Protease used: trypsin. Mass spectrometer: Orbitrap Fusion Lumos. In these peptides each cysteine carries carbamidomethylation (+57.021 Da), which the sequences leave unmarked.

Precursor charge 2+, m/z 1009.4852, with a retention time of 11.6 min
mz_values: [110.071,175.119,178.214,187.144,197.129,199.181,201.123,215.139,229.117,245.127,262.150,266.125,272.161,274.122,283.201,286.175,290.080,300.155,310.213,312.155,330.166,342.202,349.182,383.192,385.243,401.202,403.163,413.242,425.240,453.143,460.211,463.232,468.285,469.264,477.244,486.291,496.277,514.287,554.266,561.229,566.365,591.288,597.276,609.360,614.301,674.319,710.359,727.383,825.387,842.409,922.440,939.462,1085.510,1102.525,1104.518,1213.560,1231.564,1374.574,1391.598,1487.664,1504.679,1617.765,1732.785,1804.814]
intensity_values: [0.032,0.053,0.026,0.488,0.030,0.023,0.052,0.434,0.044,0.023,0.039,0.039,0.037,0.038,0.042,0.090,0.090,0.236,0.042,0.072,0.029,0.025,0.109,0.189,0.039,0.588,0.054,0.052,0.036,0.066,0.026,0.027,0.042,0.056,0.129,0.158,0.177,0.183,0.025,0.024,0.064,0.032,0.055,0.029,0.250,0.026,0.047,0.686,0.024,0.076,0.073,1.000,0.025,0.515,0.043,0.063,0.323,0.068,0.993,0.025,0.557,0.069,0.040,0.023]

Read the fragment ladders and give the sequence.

Precursor: m/z 1009.4852; charge: 2+; neutral mass: 2016.956 Da.

y ladder, starting at 19.018 for water plus a proton, read from the C-terminus:
y1 175.119: +156.101 = R
y2 262.150: +87.031 = S
y3 349.182: +87.032 = S
y4 477.244: +128.062 = Q
y5 614.301: +137.057 = H
y6 727.383: +113.082 = L/I
y7 842.409: +115.026 = D
y8 939.462: +97.053 = P
y9 1102.525: +163.063 = Y
y10 1231.564: +129.039 = E
y11 1391.598: +160.034 = C(+57.02)
y12 1504.679: +113.081 = L/I
y13 1617.765: +113.086 = L/I
y14 1732.785: +115.020 = D
Subtracting the last y ion from MH+: 285.18 = a gap (residues unknown)

b series, N-terminal residue first, counted from a proton (1.007):
b2 215.139: +214.132 = perhaps L/I + T (order unknown)
b3 286.175: +71.036 = A
b4 401.202: +115.027 = D
b5 514.287: +113.085 = L/I

That gives [gap 214.132]ADLLCEYPDLHQSSR; these steps do not settle the rest. Any L could be I.

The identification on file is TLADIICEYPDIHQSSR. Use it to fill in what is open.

The gap of 214.132 is TL, calculated 214.132.
Peptide mass: 2016.957 Da (calculated).

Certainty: near certain, 99%
Fragment annotation: {"939.462": "y8", "1391.598": "y11", "727.383": "y6", "401.202": "b4", "1504.679": "y12", "1102.525": "y9", "187.144": "a2", "215.139": "b2", "1231.564": "y10", "614.301": "y5", "300.155": "internal LAD", "383.192": "b4-18", "514.287": "b5", "496.277": "b5-18", "486.291": "a5", "477.244": "y4", "349.182": "y3", "290.080": "internal CE", "286.175": "b3", "842.409": "y7", "1617.765": "y13", "1374.574": "y11-17", "453.143": "internal CEY", "1213.560": "y10-18", "597.276": "y5-17", "403.163": "internal ICE", "175.119": "y1", "201.123": "internal DI-28", "710.359": "y6-17", "229.117": "internal DI", "1732.785": "y14", "266.125": "internal HQ", "262.150": "y2", "274.122": "internal IC", "110.071": "H immonium", "591.288": "internal PDIHQ", "197.129": "b2-18", "609.360": "b6-18", "463.232": "internal PDIH", "460.211": "y4-17", "342.202": "internal DII", "1487.664": "y12-17", "825.387": "y7-17", "245.127": "y2-17"}